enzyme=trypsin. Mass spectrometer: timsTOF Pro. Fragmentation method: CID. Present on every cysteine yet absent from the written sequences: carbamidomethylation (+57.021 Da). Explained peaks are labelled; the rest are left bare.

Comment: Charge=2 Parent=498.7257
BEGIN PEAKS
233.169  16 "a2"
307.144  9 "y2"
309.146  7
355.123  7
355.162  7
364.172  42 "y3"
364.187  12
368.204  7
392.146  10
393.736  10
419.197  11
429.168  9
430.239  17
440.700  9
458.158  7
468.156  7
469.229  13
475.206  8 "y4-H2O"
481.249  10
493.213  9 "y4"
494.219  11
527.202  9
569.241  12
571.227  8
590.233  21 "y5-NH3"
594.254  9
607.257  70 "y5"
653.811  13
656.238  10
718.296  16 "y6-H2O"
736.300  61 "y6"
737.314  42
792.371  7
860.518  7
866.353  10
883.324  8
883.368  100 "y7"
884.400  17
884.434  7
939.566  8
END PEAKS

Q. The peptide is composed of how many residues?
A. 8 amino acid residues.

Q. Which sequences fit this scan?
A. IFENEGCK [confident, 99%]

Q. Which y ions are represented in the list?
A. y2, y3, y4, y5, y6 and y7.

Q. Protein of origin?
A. Arogenate dehydrogenase 2, chloroplastic (TYRAAT2, Q9LMR3), residues 213 to 220 (other genes whose proteins hold it: 1).